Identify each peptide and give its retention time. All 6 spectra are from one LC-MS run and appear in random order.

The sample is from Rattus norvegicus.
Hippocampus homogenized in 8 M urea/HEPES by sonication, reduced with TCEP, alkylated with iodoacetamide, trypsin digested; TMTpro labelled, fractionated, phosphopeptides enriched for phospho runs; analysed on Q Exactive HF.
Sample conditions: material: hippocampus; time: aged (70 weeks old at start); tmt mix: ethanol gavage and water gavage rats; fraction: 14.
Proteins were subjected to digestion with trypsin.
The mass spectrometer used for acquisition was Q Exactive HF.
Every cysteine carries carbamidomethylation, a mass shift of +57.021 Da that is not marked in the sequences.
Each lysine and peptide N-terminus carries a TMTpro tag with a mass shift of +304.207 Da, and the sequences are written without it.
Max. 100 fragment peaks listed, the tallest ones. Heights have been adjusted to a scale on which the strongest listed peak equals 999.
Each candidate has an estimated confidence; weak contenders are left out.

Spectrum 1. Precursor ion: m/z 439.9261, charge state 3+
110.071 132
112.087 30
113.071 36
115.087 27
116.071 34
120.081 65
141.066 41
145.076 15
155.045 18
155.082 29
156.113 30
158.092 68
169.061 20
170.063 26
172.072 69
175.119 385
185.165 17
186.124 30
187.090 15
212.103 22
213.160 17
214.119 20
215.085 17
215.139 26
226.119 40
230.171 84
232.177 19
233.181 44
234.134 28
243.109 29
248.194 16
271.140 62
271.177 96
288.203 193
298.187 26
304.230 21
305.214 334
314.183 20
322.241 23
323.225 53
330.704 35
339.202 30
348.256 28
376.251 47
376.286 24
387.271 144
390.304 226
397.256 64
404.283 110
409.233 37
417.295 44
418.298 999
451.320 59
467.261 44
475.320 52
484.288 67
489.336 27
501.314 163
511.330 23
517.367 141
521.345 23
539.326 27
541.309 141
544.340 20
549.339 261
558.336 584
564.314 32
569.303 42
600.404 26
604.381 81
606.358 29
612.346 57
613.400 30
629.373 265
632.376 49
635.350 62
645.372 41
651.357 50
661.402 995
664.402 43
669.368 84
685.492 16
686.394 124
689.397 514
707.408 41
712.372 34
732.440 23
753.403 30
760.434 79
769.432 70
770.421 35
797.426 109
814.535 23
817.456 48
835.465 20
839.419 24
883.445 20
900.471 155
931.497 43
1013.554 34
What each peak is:
mz,ion
112.087,imm R-NH3
113.071,int. T[Dehydrated]G-CO
141.066,int. T[Dehydrated]G
158.092,y1-NH3
172.072,int. GN
175.119,y1
185.165,int. VL-CO
186.124,int. NV-CO
187.090,int. MT[Dehydrated]-CO
212.103,int. T[Dehydrated]GA
213.160,int. VL
214.119,int. NV
215.085,int. MT[Dehydrated]
243.109,int. AGN
271.140,int. GNV
271.177,y2-NH3
288.203,y2
305.214,whole tag
387.271,y3
390.304,a1
418.298,b1
484.288,y4-NH3
501.314,y4
521.345,a2
541.309,y5-NH3
549.339,b2
558.336,y5
604.381,a3
612.346,y6-NH3
629.373,y6
632.376,b3
661.402,a4
669.368,y7-NH3
686.394,y7
689.397,b4
732.440,a5
760.434,b5
769.432,y8
817.456,b6
883.445,y9-NH3
900.471,y9
931.497,b7
Sequence: LMT[Dehydrated]GAGNVLR (fairly confident, 90%)
Recorded at 60.2 min

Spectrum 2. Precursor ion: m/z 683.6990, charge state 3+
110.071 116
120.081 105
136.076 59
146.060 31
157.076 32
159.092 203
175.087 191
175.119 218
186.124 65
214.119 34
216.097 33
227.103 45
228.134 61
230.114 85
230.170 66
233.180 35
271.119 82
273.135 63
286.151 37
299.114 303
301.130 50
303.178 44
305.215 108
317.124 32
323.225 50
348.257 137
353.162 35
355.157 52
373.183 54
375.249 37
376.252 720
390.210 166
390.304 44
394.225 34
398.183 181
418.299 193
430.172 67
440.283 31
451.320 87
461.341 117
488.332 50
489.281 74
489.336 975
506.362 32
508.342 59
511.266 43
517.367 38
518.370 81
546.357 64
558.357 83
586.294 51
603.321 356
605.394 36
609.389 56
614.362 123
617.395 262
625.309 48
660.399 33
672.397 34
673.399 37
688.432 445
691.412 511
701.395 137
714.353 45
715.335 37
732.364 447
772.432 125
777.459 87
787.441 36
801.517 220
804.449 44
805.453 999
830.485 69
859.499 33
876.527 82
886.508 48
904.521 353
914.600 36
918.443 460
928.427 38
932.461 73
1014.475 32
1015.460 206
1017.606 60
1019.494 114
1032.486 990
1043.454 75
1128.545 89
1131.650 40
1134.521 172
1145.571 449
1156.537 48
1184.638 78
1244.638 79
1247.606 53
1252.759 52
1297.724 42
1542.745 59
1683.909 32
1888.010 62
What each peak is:
mz,ion
159.092,imm W
175.119,y1
186.124,int. NV-CO
214.119,int. NV
216.097,int. SQ
228.134,int. IN
273.135,int. NW-CO
286.151,y2-NH3
301.130,int. NW
303.178,y2
305.215,whole tag
317.124,int. W[Oxidation]N
348.257,a1
373.183,y3-NH3
376.252,b1
390.210,y3
430.172,int. NWE
461.341,a2
489.281,y4
489.336,b2
586.294,y5-NH3
603.321,y5
673.399,b3-H2O
691.412,b3
714.353,y6-H2O
715.335,y6-NH3
732.364,y6
777.459,a4
787.441,b4-H2O
805.453,b4
876.527,a5
886.508,b5-H2O
904.521,b5
918.443,y7
1014.475,y8-H2O
1015.460,y8-NH3
1017.606,b6
1032.486,y8
1128.545,y9-NH3
1131.650,b7
1145.571,y9
1244.638,y10
1542.745,y12-H2O
Sequence: AIW[Oxidation]NVINWENVSQR (fairly confident, 90%)
Recorded at 86.0 min

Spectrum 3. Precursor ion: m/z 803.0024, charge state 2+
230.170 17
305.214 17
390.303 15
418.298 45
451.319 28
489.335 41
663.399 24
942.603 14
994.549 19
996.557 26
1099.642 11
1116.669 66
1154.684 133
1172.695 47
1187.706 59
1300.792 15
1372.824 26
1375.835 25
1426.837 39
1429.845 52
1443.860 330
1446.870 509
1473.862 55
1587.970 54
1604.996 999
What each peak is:
mz,ion
305.214,whole tag
390.303,a1
418.298,b1
451.319,y1
489.335,b2
663.399,y3
942.603,b6
1099.642,y7-NH3
1116.669,y7
1154.684,b8
1187.706,y8
1604.996,precursor
Sequence: LAPVTRPDK (confident, 99%)
Recorded at 40.3 min

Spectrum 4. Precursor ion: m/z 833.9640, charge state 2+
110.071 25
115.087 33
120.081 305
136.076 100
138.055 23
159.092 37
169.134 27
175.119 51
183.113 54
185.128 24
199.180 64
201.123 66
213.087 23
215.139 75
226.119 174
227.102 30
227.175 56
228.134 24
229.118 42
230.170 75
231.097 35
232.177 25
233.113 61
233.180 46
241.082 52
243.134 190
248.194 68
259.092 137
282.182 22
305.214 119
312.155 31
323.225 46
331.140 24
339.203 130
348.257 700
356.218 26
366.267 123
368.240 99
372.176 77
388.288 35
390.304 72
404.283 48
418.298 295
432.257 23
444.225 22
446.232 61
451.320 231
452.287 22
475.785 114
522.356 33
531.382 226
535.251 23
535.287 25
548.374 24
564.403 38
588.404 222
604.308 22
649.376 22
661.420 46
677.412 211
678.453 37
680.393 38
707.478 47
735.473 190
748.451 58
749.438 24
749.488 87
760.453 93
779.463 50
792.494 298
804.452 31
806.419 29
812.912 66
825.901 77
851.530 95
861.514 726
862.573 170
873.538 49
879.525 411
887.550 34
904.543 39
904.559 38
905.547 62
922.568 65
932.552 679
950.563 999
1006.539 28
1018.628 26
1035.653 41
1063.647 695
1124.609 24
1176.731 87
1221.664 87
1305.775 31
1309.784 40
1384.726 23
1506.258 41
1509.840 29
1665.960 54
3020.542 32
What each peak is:
mz,ion
120.081,imm F
185.128,int. AL
199.180,int. LL-CO
201.123,int. EV-CO
215.139,int. LE-CO
227.175,int. LL
229.118,int. EV
231.097,int. EE-CO
233.113,y2
241.082,int. EE-H2O
243.134,int. LE
259.092,int. EE
305.214,whole tag
356.218,int. LLE
372.176,int. LEE
390.304,a1
418.298,b1
531.382,b2
588.404,b3
707.478,a4
735.473,b4
792.494,b5
851.530,a6
861.514,b6-H2O
879.525,b6
922.568,a7
932.552,b7-H2O
950.563,b7
1035.653,a8
1063.647,b8
1176.731,b9
1305.775,b10
Sequence: IIGFGSALLEEVD (confident, 99%)
Recorded at 106.5 min

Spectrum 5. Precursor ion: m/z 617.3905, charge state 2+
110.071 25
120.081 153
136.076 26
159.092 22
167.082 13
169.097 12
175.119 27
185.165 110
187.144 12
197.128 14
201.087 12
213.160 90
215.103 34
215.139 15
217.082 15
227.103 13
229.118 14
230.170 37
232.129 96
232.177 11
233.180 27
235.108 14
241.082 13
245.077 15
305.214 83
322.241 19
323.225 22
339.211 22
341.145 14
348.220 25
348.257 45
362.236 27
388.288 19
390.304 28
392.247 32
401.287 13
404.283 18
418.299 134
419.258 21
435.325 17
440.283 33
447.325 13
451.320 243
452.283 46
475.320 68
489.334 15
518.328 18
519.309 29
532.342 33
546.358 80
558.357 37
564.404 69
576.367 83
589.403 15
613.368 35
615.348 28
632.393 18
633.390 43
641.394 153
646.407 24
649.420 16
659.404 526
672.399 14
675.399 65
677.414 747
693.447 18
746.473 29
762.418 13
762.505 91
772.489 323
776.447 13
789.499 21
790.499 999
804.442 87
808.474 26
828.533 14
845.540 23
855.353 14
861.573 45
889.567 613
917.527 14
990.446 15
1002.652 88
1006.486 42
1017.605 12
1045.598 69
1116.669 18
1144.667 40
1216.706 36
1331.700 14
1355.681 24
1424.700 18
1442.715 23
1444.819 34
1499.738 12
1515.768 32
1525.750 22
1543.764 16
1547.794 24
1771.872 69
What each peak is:
mz,ion
185.165,int. LV-CO
187.144,int. LT-CO
197.128,int. LT-H2O
213.160,int. LV
215.103,y2-NH3
215.139,int. LT
232.129,y2
305.214,whole tag
362.236,b1
447.325,a2
475.320,b2
558.357,b3-H2O
576.367,b3
649.420,a4
659.404,b4-H2O
677.414,b4
762.505,a5
772.489,b5-H2O
790.499,b5
861.573,a6
889.567,b6
1002.652,b7
Sequence: GLTTLVLVN (confident, 99%)
Recorded at 95.5 min

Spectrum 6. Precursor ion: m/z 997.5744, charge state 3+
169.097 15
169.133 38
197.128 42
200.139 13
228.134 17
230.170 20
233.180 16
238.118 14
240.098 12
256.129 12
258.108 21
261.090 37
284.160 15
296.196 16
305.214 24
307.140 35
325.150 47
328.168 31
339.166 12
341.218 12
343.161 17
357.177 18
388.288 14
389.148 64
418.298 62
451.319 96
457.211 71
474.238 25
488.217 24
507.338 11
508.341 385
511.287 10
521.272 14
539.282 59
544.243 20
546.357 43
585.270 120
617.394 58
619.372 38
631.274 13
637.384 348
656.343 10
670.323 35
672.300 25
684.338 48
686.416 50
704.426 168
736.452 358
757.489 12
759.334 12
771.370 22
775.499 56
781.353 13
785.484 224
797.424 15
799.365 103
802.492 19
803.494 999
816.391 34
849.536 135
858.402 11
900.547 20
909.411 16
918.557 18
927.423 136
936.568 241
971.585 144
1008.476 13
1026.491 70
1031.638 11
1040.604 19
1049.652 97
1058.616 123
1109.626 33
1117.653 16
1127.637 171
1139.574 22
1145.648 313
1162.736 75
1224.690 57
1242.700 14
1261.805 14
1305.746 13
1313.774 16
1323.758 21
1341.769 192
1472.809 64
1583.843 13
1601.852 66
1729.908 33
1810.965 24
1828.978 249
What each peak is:
mz,ion
169.097,int. PA
169.133,int. VP-CO
197.128,int. VP
200.139,int. QV-CO
228.134,int. QV
238.118,int. PAS-H2O
240.098,int. EQ-H2O
256.129,int. PAS
258.108,int. EQ
261.090,int. ME
284.160,int. SVP
305.214,whole tag
328.168,int. PVM
339.166,int. EQV-H2O
341.218,int. QVL
343.161,int. PASS
357.177,int. EQV
389.148,int. MEQ
418.298,b1
451.319,y1
457.211,int. PVME
488.217,int. VMEQ
508.341,y2
539.282,int. PASSPV
546.357,b2
585.270,int. PVMEQ
617.394,b3
619.372,y3-H2O
637.384,y3
684.338,int. PVMEQV
686.416,b4-H2O
704.426,b4
736.452,y4
775.499,a5
785.484,b5-H2O
803.494,b5
849.536,y5
900.547,b6
918.557,y6-H2O
936.568,y6
971.585,b7
1031.638,y7-H2O
1040.604,b8-H2O
1049.652,y7
1058.616,b8
1117.653,a9
1127.637,b9-H2O
1145.648,b9
1162.736,y8
1224.690,b10-H2O
1242.700,b10
1261.805,y9
1313.774,a11
1323.758,b11-H2O
1341.769,b11
1472.809,b12
1583.843,b13-H2O
1601.852,b13
1729.908,b14
1810.965,b15-H2O
1828.978,b15
Sequence: IQASVPASSPVMEQVLLSLVEGK (confident, 99%)
Recorded at 105.8 min